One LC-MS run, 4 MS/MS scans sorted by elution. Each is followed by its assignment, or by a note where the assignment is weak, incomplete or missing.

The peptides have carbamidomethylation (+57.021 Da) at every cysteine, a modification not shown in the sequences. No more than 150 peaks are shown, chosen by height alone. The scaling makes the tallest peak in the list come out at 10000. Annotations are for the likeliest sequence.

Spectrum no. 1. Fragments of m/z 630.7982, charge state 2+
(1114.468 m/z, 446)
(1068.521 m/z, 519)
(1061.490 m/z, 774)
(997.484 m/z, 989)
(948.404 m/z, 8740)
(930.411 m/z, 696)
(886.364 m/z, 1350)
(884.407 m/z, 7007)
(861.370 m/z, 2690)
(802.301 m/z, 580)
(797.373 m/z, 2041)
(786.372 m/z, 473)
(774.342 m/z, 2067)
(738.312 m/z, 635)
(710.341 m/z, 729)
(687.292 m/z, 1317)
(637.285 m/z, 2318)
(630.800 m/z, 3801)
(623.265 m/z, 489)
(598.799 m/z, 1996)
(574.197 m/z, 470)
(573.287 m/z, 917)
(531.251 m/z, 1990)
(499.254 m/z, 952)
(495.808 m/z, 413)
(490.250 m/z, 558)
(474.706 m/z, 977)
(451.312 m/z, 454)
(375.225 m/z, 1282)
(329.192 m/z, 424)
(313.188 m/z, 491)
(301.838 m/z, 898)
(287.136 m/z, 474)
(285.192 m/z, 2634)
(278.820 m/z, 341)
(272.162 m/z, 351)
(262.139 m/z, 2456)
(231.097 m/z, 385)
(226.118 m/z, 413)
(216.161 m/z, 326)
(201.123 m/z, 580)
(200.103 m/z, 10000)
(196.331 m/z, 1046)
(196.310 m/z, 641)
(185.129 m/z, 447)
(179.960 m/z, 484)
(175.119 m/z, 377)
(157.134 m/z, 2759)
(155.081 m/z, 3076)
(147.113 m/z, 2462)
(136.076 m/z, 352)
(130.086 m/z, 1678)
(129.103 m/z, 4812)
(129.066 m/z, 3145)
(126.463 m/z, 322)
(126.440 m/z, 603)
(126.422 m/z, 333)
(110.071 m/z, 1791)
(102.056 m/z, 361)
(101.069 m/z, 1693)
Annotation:
y1 147.113
y2 262.139
y3 375.225
y4 490.250
y5 637.285
y6 774.342
y7 861.370
y8 948.404
y8++ 474.706
y9 1061.490
y9++ 531.251
b2 129.066
b3 200.103
b4 313.188
b9 886.364
b11 1114.468
y1-H2O 129.103
y1-NH3 130.086
y5-CH4SO 573.287
y6-CH4SO 710.341
y7-CH4SO 797.373
y8-CH4SO 884.407
y8-H2O 930.411
y9-CH4SO++ 499.254
a2 101.069
a4 285.192
p-CH4SO++ 598.799
p++ 630.800
internal-AI-CO 157.134
internal-AI 185.129
internal-IS 201.123
internal-AIS 272.162
imm. H 110.071
Match: GAAISSHM(ox)DIDK
Match probability: 0.99
Elemental formula: C51H85N15O20S
Bond coverage: 10 of 11
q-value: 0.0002

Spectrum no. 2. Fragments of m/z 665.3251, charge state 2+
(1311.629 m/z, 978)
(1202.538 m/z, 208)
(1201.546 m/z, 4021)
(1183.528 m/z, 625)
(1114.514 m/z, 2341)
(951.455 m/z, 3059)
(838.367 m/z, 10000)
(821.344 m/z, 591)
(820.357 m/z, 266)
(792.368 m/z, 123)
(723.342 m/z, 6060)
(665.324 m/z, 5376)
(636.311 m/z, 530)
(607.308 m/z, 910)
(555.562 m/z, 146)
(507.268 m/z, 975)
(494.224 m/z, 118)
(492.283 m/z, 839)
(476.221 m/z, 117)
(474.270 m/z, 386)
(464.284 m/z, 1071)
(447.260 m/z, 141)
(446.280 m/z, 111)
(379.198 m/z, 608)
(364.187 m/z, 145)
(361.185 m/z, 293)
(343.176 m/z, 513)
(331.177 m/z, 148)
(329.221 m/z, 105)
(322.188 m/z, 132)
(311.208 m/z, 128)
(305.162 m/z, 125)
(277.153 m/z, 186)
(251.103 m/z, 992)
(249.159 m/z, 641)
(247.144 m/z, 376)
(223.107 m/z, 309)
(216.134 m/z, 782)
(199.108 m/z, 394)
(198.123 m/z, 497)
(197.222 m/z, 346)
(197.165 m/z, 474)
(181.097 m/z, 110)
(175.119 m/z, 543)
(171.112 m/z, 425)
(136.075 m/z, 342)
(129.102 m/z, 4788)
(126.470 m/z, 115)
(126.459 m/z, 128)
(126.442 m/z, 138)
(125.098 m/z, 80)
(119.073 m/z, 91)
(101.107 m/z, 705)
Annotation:
y1 175.119
y2 322.188
y4 507.268
y5 636.311
y6 723.342
y7 838.367
y8 951.455
y9 1114.514
y10 1201.546
b2 216.134
b3 379.198
b4 492.283
b5 607.308
y2-NH3 305.162
y7-H2O 820.357
y7-NH3 821.344
y10-H2O 1183.528
b2-H2O 198.123
b2-NH3 199.108
b3-H2O 361.185
b4-H2O 474.270
a1 101.107
a4 464.284
p++ 665.324
internal-SY-CO 223.107
internal-YI-CO 249.159
internal-SY 251.103
internal-YI 277.153
internal-SYI 364.187
imm. Y 136.075
Match: KSYIN(deam)SEANFR
Match probability: 0.99
Elemental formula: C58H88N16O20
Bond coverage: 9 of 10
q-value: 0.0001

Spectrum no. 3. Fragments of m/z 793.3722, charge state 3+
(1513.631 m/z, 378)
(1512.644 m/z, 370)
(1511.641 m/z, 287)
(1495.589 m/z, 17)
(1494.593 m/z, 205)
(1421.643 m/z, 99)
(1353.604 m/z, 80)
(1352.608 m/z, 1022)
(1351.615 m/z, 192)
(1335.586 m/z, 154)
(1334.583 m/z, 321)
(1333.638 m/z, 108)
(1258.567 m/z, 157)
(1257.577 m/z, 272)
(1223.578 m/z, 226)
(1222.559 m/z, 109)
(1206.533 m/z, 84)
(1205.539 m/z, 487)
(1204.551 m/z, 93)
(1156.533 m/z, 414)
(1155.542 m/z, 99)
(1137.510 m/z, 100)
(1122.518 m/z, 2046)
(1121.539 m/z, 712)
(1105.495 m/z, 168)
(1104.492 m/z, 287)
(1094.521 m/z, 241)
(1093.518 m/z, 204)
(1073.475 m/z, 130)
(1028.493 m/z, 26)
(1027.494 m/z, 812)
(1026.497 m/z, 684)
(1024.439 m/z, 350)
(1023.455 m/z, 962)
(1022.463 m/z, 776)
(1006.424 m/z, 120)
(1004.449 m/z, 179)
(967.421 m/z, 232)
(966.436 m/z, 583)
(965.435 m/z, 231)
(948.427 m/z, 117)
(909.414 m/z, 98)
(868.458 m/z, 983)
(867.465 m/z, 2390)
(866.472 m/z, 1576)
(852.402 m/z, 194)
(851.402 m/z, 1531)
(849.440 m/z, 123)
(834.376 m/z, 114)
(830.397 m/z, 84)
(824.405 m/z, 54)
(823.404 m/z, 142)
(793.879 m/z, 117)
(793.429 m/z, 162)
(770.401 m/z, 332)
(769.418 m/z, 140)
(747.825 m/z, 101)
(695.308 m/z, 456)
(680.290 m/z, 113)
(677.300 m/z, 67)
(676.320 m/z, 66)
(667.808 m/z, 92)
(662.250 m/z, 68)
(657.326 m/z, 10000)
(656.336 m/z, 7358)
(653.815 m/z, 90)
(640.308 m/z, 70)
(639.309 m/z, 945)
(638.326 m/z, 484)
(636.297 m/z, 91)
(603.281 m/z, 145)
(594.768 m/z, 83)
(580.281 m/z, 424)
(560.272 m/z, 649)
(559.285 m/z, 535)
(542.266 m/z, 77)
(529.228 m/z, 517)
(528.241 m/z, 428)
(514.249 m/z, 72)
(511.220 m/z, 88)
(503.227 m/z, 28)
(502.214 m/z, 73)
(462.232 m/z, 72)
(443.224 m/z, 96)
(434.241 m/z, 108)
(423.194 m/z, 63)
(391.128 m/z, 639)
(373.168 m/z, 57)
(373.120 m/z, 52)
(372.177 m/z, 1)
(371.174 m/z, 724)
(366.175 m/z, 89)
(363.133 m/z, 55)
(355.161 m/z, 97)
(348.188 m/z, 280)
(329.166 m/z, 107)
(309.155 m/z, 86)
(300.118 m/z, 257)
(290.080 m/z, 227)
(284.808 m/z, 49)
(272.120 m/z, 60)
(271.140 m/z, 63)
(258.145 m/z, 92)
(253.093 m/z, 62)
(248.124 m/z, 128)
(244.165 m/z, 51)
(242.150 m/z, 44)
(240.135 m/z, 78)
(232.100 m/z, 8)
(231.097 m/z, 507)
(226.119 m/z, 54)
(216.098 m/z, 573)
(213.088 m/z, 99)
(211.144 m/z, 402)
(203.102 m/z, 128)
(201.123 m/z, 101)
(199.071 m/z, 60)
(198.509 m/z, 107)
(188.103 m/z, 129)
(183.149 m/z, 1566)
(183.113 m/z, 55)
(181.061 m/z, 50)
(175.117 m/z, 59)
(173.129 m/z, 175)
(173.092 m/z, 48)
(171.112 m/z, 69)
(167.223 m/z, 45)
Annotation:
y4 348.188
y5 462.232
y6 559.285
y7 656.336
y8 769.418
y9 866.472
y10 1026.497
y11 1155.542
b2 216.098
b4 443.224
b5 580.281
b6 695.308
b8 851.402
b9 966.436
b10 1023.455
b11 1122.518
b12 1223.578
b13 1352.608
b14 1512.644
y6-NH3 542.266
y6-H2O++ 271.140
y7-H2O 638.326
y7-NH3 639.309
y9-NH3 849.440
b2-NH3 199.071
b6-H2O 677.300
b8-NH3 834.376
b9-H2O 948.427
b10-NH3 1006.424
b10-H2O++ 503.227
b11-H2O 1104.492
b12-H2O 1205.539
b12-H2O++ 603.281
b13-H2O 1334.583
b13-H2O++ 667.808
b14-H2O++ 747.825
a2 188.103
a8 823.404
a11 1094.521
internal-VT-CO 173.129
internal-VT-H2O 183.113
internal-PI-CO 183.149
internal-VT 201.123
internal-TE-CO 203.102
internal-PI 211.144
internal-TE-H2O 213.088
internal-TE 231.097
internal-GVT-H2O 240.135
internal-HD 253.093
internal-GVT 258.145
internal-EC 290.080
internal-PPN 309.155
internal-IHD 366.175
internal-CPI 371.174
internal-TEC-H2O 373.120
internal-TEC 391.128
internal-TE 13C 232.100
internal-CPI 13C 372.177
y7-NH3 13C 640.308
a8 13C 824.405
b8 13C 852.402
y10 13C 1027.494
y10 13C2 1028.493
b11-H2O 13C 1105.495
b12-H2O 13C 1206.533
b13-H2O 13C 1335.586
b13 13C 1353.604
Match: NTNIHDGVN(deam)GVTECPIPPNGGSK
Match probability: 0.35
Other candidates: NTNIHDGVNGVTECPIPPN(deam)GGSK [0.20]; another sequence or form [0.45]

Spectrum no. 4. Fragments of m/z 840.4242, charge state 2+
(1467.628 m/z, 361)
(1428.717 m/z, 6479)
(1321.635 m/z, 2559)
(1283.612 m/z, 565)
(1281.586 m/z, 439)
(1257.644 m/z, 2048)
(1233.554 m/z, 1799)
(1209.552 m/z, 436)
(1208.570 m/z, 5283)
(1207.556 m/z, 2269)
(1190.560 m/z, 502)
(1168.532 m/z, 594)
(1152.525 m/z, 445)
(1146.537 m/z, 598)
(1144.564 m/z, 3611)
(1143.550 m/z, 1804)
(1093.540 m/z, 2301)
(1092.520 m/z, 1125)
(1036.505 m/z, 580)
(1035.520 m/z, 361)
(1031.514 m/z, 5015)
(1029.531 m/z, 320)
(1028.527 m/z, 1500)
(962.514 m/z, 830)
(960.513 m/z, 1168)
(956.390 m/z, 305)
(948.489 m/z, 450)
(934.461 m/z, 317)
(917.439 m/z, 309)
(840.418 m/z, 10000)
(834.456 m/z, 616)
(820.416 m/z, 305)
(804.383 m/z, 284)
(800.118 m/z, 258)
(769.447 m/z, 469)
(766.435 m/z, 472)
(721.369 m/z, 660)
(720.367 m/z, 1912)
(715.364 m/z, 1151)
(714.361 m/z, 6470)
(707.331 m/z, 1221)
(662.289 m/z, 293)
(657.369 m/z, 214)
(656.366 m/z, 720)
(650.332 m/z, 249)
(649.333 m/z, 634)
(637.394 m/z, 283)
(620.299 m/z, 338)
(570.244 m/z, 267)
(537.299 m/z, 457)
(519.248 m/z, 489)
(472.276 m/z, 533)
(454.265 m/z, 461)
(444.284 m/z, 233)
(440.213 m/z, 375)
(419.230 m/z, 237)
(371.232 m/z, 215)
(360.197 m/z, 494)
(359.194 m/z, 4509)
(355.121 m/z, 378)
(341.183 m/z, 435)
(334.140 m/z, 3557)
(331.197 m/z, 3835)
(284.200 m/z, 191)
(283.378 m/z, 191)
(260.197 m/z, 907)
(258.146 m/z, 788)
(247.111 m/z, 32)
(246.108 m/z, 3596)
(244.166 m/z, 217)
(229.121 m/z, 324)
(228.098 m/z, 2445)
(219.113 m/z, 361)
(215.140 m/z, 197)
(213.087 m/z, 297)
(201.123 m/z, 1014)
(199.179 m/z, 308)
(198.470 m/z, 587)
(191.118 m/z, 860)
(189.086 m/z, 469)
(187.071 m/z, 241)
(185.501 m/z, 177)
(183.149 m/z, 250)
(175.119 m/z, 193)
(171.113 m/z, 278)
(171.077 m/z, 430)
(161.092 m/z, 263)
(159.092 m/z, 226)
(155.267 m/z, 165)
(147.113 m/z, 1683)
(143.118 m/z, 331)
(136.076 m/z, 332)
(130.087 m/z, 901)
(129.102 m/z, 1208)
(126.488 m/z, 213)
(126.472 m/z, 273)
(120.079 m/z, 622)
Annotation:
y1 147.113
y2 260.197
y5 649.333
y6 720.367
y8 948.489
y9 1035.520
y10 1092.520
y11 1207.556
b2 189.086
b3 246.108
b4 359.194
b5 472.276
b12 1144.564
y1-H2O 129.102
y1-NH3 130.087
b2-H2O 171.077
b3-H2O 228.098
b4-H2O 341.183
b5-H2O 454.265
a2 161.092
a4 331.197
a5 444.284
internal-SGL 258.146
b3 13C 247.111
b4 13C 360.197
y5 13C 650.332
y6 13C 721.369
Match: TSGLIN(deam)GSDIANQM(ox)IK isolated at M+1
Match probability: 0.90
Elemental formula: C69H119N19O27S
Bond coverage: 12 of 15

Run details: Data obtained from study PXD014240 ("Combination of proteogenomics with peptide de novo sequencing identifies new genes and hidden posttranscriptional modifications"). The sample is from Sordaria macrospora. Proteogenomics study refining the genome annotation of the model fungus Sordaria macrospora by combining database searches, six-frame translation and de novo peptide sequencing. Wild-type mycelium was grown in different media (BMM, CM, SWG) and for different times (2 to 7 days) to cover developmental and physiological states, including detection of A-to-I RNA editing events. Sample details: strain: R19027 (wild type); genotype: wild type; genome: PRJNA391581; material: mycelium; time: 7 days; medium: BMM liquid medium; method: trypsin digestion, pH 8. Enzymatic digestion was performed using trypsin.